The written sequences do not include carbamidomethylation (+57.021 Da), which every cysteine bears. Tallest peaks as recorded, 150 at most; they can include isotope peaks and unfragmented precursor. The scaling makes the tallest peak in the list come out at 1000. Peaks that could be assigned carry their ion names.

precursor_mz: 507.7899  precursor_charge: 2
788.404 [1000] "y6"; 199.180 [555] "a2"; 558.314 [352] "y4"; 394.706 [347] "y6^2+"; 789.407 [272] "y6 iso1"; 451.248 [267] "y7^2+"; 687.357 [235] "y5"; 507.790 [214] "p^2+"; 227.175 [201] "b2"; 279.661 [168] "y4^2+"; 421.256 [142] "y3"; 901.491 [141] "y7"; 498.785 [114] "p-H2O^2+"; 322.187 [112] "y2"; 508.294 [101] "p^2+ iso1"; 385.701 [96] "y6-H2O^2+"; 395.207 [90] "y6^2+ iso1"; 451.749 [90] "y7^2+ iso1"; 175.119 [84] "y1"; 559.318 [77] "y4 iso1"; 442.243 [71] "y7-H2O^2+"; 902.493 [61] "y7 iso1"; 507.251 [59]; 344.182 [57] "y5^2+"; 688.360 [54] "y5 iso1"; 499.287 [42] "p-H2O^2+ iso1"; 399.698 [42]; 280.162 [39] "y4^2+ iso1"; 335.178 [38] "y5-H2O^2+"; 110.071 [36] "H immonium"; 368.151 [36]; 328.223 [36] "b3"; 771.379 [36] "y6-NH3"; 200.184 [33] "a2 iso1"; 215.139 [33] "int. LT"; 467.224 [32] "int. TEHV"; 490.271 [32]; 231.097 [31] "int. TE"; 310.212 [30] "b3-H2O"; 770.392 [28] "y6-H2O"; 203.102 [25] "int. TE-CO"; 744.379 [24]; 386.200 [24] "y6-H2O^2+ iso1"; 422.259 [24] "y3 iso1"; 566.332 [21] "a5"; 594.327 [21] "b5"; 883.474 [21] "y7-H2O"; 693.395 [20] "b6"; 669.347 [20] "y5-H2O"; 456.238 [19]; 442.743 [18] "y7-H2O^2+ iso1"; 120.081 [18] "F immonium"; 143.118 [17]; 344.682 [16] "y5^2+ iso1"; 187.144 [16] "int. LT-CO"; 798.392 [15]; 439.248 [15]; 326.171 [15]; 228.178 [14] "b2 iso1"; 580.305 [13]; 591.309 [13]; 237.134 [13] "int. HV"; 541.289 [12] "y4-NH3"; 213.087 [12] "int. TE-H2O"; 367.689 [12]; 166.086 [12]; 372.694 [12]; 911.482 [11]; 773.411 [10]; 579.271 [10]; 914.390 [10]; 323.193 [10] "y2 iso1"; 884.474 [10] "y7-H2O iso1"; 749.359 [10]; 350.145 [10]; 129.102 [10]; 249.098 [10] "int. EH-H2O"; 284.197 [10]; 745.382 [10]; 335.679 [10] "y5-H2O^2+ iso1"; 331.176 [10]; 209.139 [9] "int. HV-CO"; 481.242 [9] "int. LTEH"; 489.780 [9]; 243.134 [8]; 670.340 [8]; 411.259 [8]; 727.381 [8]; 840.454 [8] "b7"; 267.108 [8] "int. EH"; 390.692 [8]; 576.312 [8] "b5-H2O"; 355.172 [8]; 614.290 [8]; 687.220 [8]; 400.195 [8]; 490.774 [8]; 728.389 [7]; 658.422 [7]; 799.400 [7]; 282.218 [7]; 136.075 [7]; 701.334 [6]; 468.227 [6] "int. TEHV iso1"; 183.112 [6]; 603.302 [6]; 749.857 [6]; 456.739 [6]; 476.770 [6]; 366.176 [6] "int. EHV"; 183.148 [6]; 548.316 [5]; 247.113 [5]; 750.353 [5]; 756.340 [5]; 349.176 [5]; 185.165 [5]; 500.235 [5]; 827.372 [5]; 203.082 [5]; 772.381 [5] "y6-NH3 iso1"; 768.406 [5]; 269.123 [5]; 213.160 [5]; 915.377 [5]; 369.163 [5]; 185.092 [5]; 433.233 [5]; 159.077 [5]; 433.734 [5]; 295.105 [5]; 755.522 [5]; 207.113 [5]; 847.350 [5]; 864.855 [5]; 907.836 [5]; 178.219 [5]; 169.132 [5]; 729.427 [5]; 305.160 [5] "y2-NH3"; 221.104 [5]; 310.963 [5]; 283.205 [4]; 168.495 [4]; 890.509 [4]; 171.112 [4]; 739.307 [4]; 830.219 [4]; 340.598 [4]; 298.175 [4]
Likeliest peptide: LLTEHVFR
Estimated probability: 0.99
Modifications: none; Molecular formula: C47H75N13O12; Cleavages seen: 7 of 7; Neutral mass: 1013.565 Da; Order not fixed by the main ion series: none

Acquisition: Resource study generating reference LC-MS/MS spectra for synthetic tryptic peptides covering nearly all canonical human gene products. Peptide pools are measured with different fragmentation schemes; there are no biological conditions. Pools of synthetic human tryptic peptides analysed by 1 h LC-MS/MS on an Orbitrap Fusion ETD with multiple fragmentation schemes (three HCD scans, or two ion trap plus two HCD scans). Sample conditions: run type: standard. Tandem mass spectra were obtained by HCD. The peptides are synthetic standards.